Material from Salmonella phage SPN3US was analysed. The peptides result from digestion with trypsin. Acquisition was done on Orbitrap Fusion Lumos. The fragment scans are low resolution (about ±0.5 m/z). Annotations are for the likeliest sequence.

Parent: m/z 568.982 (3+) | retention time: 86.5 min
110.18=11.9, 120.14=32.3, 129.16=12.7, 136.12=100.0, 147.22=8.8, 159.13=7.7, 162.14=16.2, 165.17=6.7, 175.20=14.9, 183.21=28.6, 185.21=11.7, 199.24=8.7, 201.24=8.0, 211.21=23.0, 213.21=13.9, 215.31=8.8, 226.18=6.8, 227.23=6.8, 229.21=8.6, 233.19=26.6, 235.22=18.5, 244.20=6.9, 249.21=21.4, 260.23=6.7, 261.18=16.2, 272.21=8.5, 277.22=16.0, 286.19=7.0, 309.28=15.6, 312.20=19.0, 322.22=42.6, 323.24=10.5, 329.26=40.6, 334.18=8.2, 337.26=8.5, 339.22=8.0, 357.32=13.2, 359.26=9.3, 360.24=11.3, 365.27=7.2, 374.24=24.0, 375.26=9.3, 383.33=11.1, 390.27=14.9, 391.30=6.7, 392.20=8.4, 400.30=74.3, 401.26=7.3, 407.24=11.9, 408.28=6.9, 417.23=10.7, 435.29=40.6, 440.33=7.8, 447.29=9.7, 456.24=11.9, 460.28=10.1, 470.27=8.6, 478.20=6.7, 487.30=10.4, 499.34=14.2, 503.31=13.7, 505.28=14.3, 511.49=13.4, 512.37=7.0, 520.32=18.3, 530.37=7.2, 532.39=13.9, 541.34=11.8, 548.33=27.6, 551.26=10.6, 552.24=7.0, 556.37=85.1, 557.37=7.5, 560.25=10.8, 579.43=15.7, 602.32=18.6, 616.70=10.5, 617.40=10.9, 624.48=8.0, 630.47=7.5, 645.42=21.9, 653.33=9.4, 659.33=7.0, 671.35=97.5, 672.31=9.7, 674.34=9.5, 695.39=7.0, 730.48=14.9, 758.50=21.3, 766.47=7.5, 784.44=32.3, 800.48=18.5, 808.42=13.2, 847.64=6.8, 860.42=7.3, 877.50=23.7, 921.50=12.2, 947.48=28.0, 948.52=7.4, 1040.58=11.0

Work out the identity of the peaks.
175.20 is y1 +R | 329.26 is y3 +PG | 165.17 is y3²⁺ | 400.30 is y4 +A | 499.34 is y5 +V | 556.37 is y6 +G | 671.35 is y7 +D | 784.44 is y8 +L | 947.48 is y9 +Y | 579.43 is y11²⁺ +PI | 159.13 is b2 +TG | 322.22 is b3 +Y | 435.29 is b4 +L | 548.33 is b5 +I | 645.42 is b6 +P | 758.50 is b7 +I | 921.50 is b8 +Y | 312.20 is y3-NH3 | 417.23 is b4-H2O | 530.37 is b5-H2O | 407.24 is a4 | 520.32 is a5 | 617.40 is a6 | 730.48 is a7 | 653.33 is b12²⁺ or y7-H2O | 136.12 is immonium Y | 401.26 is y4 M+1 | 557.37 is y6 M+1 | 672.31 is y7 M+1 | 948.52 is y9 M+1

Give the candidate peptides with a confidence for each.
TGYLIPIYLDGVAPGR (99%)

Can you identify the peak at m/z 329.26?
The ion at m/z 329.26 is y3, corresponding to the last 3 residues (PGR), charge 1+.

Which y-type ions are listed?
y1, y3, y4, y5, y6, y7, y8, y9 and y11.